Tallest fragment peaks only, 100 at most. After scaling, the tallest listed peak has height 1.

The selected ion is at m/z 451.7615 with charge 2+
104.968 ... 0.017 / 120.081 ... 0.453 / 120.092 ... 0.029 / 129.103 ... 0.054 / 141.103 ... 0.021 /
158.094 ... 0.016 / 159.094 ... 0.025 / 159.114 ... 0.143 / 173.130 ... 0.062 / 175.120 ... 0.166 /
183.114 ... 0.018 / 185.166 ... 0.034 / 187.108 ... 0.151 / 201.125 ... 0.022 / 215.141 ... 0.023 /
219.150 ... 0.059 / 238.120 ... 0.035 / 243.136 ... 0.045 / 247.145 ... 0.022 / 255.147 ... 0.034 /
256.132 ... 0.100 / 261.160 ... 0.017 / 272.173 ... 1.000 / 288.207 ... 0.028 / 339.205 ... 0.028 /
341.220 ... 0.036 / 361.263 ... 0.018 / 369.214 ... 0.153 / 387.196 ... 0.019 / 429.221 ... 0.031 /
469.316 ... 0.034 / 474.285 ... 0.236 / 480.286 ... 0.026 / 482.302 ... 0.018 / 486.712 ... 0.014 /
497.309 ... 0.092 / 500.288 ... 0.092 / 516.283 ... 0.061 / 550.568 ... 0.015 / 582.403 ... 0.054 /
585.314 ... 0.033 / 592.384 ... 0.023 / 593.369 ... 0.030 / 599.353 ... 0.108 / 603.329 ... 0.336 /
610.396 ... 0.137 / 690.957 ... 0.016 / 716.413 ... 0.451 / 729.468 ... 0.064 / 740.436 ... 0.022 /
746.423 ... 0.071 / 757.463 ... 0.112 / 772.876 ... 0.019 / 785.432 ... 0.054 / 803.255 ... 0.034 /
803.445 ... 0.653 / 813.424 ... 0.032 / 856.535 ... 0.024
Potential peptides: {"VSLEWLR": "99%"}
Formula: C42H67N11O11 | Mass error: +7.0 ppm | Explained intensity: 43% | Organism: Acididesulfobacillus acetoxydans | Residues the ladder does not order: none
Identified fragments: 803.445 (y6), 716.413 (y5), 603.329 (y4), 474.285 (y3), 175.120 (y1), 187.108 (b2), 159.114 (a2), 173.130 (int SL-CO), 785.432 (y6-H2O), 243.136 (int LE), 585.314 (y4-H2O), 288.207 (y2), 159.094 (immonium W), 215.141 (int LE-CO), 201.125 (int SL), 183.114 (int SL-H2O), 158.094 (y1-NH3)
Likely also present: KLPSALFVIDPR, 3+, precursor 452.61. Ions: 272.173 (y2), 497.309 (b5), 500.288 (y4), 599.353 (y5), 610.396 (b6), 746.423 (y6), 757.463 (b7), 856.535 (b8)

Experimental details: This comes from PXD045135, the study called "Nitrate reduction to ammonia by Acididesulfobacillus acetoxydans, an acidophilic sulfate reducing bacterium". Origin (species): Acididesulfobacillus acetoxydans. Sample details: strain: DSM 29876; material: cells; medium: anoxic basal medium with glycerol and yeast extract; time: mid-exponential phase; treatment: nitrate as electron acceptor (20 mM nitrate). Enzymatic digestion was performed using trypsin. Setup: Orbitrap Exploris 480, HCD.